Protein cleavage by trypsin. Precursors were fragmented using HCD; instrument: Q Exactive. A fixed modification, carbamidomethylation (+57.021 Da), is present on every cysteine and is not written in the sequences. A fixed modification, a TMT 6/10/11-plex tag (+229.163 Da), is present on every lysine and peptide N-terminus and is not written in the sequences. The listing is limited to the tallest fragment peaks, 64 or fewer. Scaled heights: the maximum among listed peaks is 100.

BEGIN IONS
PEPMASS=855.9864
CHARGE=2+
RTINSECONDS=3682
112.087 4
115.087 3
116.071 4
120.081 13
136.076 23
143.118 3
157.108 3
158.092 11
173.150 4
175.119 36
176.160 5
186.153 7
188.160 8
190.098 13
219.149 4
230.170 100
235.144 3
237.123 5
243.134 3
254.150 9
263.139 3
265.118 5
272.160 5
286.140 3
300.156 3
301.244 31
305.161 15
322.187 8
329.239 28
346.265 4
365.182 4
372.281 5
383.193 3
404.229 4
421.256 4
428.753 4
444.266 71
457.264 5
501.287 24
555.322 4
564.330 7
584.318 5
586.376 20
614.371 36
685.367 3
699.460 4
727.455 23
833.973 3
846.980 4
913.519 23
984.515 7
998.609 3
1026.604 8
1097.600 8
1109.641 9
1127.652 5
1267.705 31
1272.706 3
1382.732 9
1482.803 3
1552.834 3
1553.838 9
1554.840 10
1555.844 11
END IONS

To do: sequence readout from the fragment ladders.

Precursor neutral mass is 1709.958 Da (m/z 855.9864, charge state 2+).

The y series is read from the C-terminus and starts from water plus a proton (19.018):
y1 175.119: +156.101 = R
y2 322.187: +147.068 = F
y3 421.256: +99.069 = V
y4 584.318: +163.062 = Y
y5 685.367: +101.049 = T
y ion 984.515: +299.148 = a gap consistent with L/I + W
y ion 1097.600: +113.085 = L/I
y ion 1267.705: +170.105 = a gap consistent with A + V, or G + L/I
y ion 1382.732: +115.027 = D
Last y ion to MH+: 328.23 = V with the terminal +229.16

From the N-terminus, the b series, with one proton (1.007) as its origin:
b1 329.239: +328.232 = V with the terminal +229.16
b2 444.266: +115.027 = D
b3 501.287: +57.021 = G
b4 614.371: +113.084 = L/I
b5 727.455: +113.084 = L/I
b ion 913.519: +186.064 = a gap consistent with W, or A + D, or E + G
b ion 1026.604: +113.085 = L/I
b ion 1127.652: +101.048 = T

From these steps alone: VDGLL[gap 186.064]LTYVFR. L is written for L/I.

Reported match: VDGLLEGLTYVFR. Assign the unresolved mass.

186.064 Da is EG, whose residues add up to 186.064.
Whole peptide: calculated 1709.956 Da, measured 1709.958.

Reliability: firm
Ion assignments: 230.170 (tag ion), 444.266 (b2), 614.371 (b4), 175.119 (y1), 1267.705 (y11), 301.244 (a1), 329.239 (b1), 501.287 (b3), 136.076 (Y immonium), 913.519 (b7), 727.455 (b5), 586.376 (a4), 305.161 (y2-NH3), 120.081 (F immonium), 158.092 (y1-NH3), 1382.732 (y12), 1109.641 (b9-H2O), 254.150 (int GLT-H2O), 1026.604 (b8), 1097.600 (y9), 322.187 (y2), 984.515 (y8), 1127.652 (b9), 237.123 (int TY-CO), 265.118 (int TY), 584.318 (y4), 272.160 (int GLT), 112.087 (R-NH3 immonium), 421.256 (y3), 404.229 (y3-NH3), 699.460 (a5), 846.980 (precursor-H2O++), 286.140 (int DGL), 300.156 (int LEG), 243.134 (int LE), 235.144 (int YV-CO), 998.609 (a8), 685.367 (y5), 263.139 (int YV), 157.108 (y1-H2O), 1272.706 (b10-H2O)